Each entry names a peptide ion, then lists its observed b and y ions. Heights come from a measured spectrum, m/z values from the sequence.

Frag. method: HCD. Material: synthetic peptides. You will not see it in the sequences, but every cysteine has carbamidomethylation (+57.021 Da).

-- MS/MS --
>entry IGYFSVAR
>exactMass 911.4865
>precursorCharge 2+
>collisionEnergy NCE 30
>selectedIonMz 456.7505
m/z интенсивность отнесение
171.113 135 b2
175.119 126 y1
246.156 35 y2
290.166 12 y5++
334.176 81 b3
345.224 66 y3
371.698 14 y6++
432.257 498 y4
579.325 626 y5
742.388 334 y6
799.410 999 y7

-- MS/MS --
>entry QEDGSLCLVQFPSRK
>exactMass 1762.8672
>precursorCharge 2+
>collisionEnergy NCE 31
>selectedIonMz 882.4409
m/z интенсивность отнесение
147.113 215 y1
258.108 229 b2
487.299 999 y4
517.189 80 b5
630.273 71 b6
634.367 758 y5
696.377 306 y12++
753.890 133 y13++
762.426 963 y6
809.388 450 b14++
818.412 128 y14++
861.494 578 y7
974.578 433 y8
1134.609 843 y9
1247.693 256 y10
1391.746 294 y12
1506.773 284 y13

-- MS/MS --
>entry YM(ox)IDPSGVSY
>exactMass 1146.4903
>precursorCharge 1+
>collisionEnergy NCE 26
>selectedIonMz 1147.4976
m/z интенсивность отнесение
269.113 20 y2
311.106 151 b2
368.182 3 y3
424.190 60 b3
425.203 11 y4
512.235 12 y5
539.217 225 b4
609.288 999 y6
636.270 28 b5
723.302 104 b6
724.315 173 y7
780.323 117 b7
837.399 86 y8
879.392 810 b8
966.424 184 b9
984.434 11 y9

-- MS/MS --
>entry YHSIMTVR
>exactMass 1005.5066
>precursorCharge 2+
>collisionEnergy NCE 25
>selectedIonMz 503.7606
m/z интенсивность отнесение
175.119 63 y1
301.130 745 b2
388.162 74 b3
422.229 500 y7++
506.276 64 y4
619.360 139 y5
706.392 999 y6

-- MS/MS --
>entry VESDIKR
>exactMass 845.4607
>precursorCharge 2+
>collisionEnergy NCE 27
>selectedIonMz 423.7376
m/z интенсивность отнесение
175.119 159 y1
229.118 309 b2
266.166 6 y4++
303.214 40 y2
309.682 146 y5++
316.150 23 b3
374.203 121 y6++
416.298 144 y3
431.177 18 b4
531.325 80 y4
618.357 999 y5
747.400 408 y6

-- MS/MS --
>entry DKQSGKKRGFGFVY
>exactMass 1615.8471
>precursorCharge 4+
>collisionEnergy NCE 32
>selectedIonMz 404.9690
m/z интенсивность отнесение
182.081 999 y1
244.129 127 b2
258.149 8 b7+++
281.150 19 y2
310.182 30 b8+++
372.188 102 b3
378.212 4 b10+++
386.885 5 y10+++
397.219 32 b11+++
415.896 3 y11+++
446.242 322 b12+++
458.582 15 y12+++
459.220 16 b4
464.770 10 b8++
479.265 52 b13+++
493.281 9 b9++
501.281 4 y13+++
551.314 5 y9++
566.815 22 b10++
579.825 9 y10++
595.325 92 b11++
623.341 5 y11++
644.336 6 b6
668.860 621 b12++

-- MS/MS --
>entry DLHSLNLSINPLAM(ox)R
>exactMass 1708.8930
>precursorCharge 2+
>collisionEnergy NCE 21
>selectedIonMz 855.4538
m/z интенсивность отнесение
175.119 216 y1
366.177 333 b3
453.209 205 b4
566.293 239 b5
603.328 425 y5
680.336 196 b6
717.371 433 y6
741.398 999 y13++
793.420 531 b7
797.940 261 y14++
830.455 174 y7
880.452 136 b8
917.487 612 y8
993.536 220 b9
1030.571 198 y9
1107.579 251 b10
1144.614 574 y10
1257.698 140 y11
1344.730 392 y12

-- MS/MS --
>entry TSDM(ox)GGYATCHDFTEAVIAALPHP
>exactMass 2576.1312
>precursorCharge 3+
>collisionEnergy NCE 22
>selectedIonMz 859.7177
m/z интенсивность отнесение
350.182 411 y3
463.266 301 y4
534.303 482 y5
605.341 640 y6
718.425 999 y7
817.493 267 y8
845.311 215 b15++
880.830 549 b16++
888.530 231 y9
889.930 120 y16++
925.449 133 y17++
930.364 593 b17++
986.906 233 b18++
1006.980 113 y18++
1017.573 106 y10
1022.425 204 b19++
1057.943 344 b20++
1064.002 435 y20++
1137.520 123 y21++
1195.033 119 y22++

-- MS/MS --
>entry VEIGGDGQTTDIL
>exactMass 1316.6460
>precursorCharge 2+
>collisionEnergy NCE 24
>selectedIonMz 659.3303
m/z интенсивность отнесение
132.102 200 y1
229.118 652 b2
245.186 183 y2
342.202 178 b3
399.224 77 b4
456.245 45 b5
461.261 33 y4
571.272 85 b6
628.294 26 b7
756.352 122 b8
857.400 102 b9
958.448 118 b10
976.458 58 y10
1073.475 999 b11
1089.542 44 y11
1186.559 107 b12

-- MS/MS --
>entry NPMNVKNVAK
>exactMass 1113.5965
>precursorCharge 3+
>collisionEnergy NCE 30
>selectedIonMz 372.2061
m/z интенсивность отнесение
147.113 999 y1
159.113 45 y3++
212.103 19 b2
216.134 30 y4++
218.150 979 y2
280.182 103 y5++
317.218 346 y3
329.716 186 y6++
343.143 381 b3
386.737 291 y7++
431.261 837 y4
452.258 461 y8++
457.186 39 b4
500.784 434 y9++
559.356 399 y5
658.425 232 y6
772.468 390 y7
903.508 146 y8

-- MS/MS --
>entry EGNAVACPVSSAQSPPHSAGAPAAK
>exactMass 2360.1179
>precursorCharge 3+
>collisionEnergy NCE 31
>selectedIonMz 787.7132
m/z интенсивность отнесение
147.113 167 y1
187.071 83 b2
218.150 134 y2
289.187 69 y3
301.114 147 b3
372.151 305 b4
386.240 566 y4
405.217 69 y9++
457.277 96 y5
471.220 756 b5
502.270 411 y11++
514.298 142 y6
585.336 106 y7
672.367 260 y8
688.849 86 y15++
702.288 109 b7
732.365 120 y16++
781.900 209 y17++
898.409 88 b9
906.479 214 y10
945.960 281 y20++
1003.532 999 y11
1090.564 455 y12
1218.623 143 y13
1289.660 108 y14
1463.724 79 y16

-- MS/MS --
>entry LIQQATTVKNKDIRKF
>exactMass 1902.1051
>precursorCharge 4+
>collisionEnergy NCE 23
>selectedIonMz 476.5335
m/z интенсивность отнесение
166.086 366 y1
227.175 188 b2
282.187 121 y4++
355.234 25 b3
416.919 21 y10+++
460.769 13 y7++
474.281 52 y12+++
483.293 17 b4
516.967 68 y13+++
524.817 9 y8++
559.653 999 y14+++
563.366 11 y4
574.351 22 y9++
597.348 222 y15+++
624.875 28 y10++
670.880 52 b12++
675.399 28 y11++
710.917 51 y12++
774.946 31 y13++